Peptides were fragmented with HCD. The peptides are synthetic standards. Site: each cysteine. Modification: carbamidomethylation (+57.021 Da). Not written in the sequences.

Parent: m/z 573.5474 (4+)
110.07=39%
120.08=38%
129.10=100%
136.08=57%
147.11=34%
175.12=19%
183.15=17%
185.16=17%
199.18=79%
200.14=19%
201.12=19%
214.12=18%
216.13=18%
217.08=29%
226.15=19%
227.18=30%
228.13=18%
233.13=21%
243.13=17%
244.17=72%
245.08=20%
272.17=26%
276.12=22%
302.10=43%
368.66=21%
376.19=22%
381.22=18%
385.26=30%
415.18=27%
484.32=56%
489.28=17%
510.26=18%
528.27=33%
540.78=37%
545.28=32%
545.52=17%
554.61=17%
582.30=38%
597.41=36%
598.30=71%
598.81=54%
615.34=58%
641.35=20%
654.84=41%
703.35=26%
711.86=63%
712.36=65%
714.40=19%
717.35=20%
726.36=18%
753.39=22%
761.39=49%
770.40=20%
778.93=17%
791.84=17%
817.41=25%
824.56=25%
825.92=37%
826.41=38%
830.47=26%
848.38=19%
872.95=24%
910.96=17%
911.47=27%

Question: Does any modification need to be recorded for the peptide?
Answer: No reportable modification.

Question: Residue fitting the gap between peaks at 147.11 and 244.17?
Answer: Subtraction gives 97.06, which matches the residue mass of proline (P) (97.05).

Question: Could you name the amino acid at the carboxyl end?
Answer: Lysine, i.e. K.

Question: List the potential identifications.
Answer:
1. LIDEGLEVNLDSYSKPHHPK (prob. 99%)

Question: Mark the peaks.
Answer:
m/z 110.07: imm H
m/z 129.10: y1-H2O
m/z 136.08: imm Y
m/z 147.11: y1
m/z 199.18: a2
m/z 200.14: int. NL-CO
m/z 214.12: int. VN
m/z 216.13: int. SK
m/z 217.08: int. DE-CO
m/z 226.15: y2-H2O
m/z 227.18: b2
m/z 228.13: int. NL
m/z 243.13: int. LE
m/z 244.17: y2
m/z 245.08: int. DE
m/z 302.10: int. DEG
m/z 381.22: y3
m/z 415.18: int. IDEG
m/z 510.26: b5-H2O
m/z 528.27: b5
m/z 540.78: y9^2
m/z 545.28: y19^4
m/z 598.30: y10^2
m/z 615.34: y5
m/z 641.35: b6
m/z 654.84: y11^2
m/z 703.35: y12-NH3^2
m/z 711.86: y12^2
m/z 712.36: y12^2 isotope
m/z 761.39: y13^2
m/z 770.40: b7
m/z 825.92: y14^2
m/z 830.47: y7
m/z 910.96: y16^2
m/z 911.47: y16^2 isotope